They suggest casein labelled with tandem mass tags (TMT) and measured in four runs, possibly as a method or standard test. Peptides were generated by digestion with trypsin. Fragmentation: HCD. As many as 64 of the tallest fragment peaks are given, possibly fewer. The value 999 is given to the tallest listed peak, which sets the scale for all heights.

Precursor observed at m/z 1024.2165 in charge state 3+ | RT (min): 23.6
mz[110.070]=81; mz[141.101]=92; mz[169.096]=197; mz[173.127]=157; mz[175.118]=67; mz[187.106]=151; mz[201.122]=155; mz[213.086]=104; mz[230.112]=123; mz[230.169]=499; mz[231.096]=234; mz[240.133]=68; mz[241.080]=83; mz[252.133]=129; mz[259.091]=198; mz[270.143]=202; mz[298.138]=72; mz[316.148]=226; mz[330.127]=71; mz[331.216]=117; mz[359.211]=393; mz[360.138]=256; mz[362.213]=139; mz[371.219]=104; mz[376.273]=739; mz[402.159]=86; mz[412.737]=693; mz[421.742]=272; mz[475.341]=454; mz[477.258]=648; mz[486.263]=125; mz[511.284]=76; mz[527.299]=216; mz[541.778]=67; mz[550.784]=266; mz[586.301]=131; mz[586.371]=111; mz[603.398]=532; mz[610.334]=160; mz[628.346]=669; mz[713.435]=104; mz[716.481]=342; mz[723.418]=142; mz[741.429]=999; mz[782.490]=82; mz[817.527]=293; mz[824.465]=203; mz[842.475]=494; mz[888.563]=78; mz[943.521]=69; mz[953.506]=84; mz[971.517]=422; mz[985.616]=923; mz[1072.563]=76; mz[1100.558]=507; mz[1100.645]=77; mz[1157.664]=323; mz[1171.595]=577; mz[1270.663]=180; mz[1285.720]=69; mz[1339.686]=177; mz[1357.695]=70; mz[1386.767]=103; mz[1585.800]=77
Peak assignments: 376.27 [y1] | 475.34 [y2] | 603.40 [y3] | 716.48 [y4] | 817.53 [y5] | 888.56 [y6] | 985.62 [y7] | 1100.65 [y8] | 1157.66 [y9] | 1285.72 [y10] | 1386.77 [y11] | 359.21 [b1] | 527.30 [b3] | 628.35 [b4] | 741.43 [b5] | 842.48 [b6] | 971.52 [b7] | 1100.56 [b8] | 1171.60 [b9] | 1270.66 [b10] | 1357.70 [b11] | 1585.80 [b13] | 586.37 [y3-NH3] | 610.33 [b4-H2O] | 723.42 [b5-H2O] | 824.47 [b6-H2O] | 953.51 [b7-H2O] | 1339.69 [b11-H2O] | 331.22 [a1] | 713.44 [a5] | 943.52 [a7] | 1072.56 [a8] | 141.10 [internal PA-CO] | 169.10 [internal PA] | 173.13 [internal SI-CO] | 187.11 [internal VS] | 201.12 [internal SI] | 213.09 [internal DP] | 230.11 [internal TQ] | 231.10 [internal TE] | 241.08 [internal EE-H2O] | 252.13 [internal PAT-H2O] | 259.09 [internal EE] | 270.14 [internal PAT] | 298.14 [internal SID-H2O] | 316.15 [internal SID] | 330.13 [internal EEA] | 360.14 [internal TEE] | 402.16 [internal TQGD] | 511.28 [internal PATLQ] | 230.17 [intact tag]
Sequence: (tmt)-EPATITEEAVSIDVTQGDPATLQVK(tmt)
How sure: 99%
PTMs: a TMT 6/10/11-plex tag on the N-terminus and a TMT 6/10/11-plex tag on K25 | Molecular formula: C128[13C]8H226N30[15N]2O47 | Precursor error: -6.9 ppm | Bond coverage: 22 of 24 | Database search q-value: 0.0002 | Observed mass: 3069.628 Da